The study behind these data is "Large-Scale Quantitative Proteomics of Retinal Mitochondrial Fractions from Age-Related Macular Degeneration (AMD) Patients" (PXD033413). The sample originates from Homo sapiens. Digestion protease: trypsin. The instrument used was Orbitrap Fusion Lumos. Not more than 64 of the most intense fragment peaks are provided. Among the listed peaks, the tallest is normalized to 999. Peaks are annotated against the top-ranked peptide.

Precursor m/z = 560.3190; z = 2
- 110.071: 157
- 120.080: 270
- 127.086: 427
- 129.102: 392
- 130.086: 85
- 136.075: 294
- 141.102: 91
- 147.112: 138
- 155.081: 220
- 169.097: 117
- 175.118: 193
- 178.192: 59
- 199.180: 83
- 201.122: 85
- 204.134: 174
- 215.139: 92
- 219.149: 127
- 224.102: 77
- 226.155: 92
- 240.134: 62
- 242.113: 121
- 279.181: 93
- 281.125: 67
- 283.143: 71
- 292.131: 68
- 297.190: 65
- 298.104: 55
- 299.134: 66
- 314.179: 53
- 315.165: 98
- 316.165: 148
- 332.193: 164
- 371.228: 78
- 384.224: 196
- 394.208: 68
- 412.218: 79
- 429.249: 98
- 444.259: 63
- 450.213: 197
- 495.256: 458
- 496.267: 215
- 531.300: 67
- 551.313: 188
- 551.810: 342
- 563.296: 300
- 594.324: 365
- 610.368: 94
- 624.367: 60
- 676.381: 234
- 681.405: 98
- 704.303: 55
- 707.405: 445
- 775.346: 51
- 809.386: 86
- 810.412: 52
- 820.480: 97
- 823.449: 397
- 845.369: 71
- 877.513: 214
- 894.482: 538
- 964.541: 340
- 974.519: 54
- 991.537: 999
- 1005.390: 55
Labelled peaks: imm(F) 120.080, y1 175.118, b2 226.155, b3 297.190, internal-PAF 316.165, internal-ILGS 371.228, internal-PAFI 429.249, b4 444.259, y4 450.213, y9^2 496.267, parent-18^2 551.313, parent-17^2 551.810, y5 563.296, y6 676.381, y7 823.449, y8 894.482, y9-17 974.519, y9 991.537
Putative peptide: KPAFILGSMR (99%)
Modified residues: none | Chemical formula: C51H86N14O12S | Theoretical neutral mass: 1118.6270 Da | Precursor mass error: -3.2 ppm | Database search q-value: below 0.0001 | Protein match: 85/88 kDa calcium-independent phospholipase A2 (PLA2G6, O60733) | Species: Homo sapiens | Order taken from the database: G7-M9
Apparently also in the isolation window: GPSGLLVYQGK, 2+, precursor 559.81. Ions: y1 147.112, b2 155.081, y2 204.134, b3 242.113, b4 299.134, y3 332.193, b5 412.218, y4 495.256, y5 594.324, b7 624.367, y6 707.405, y8 877.513, y9 964.541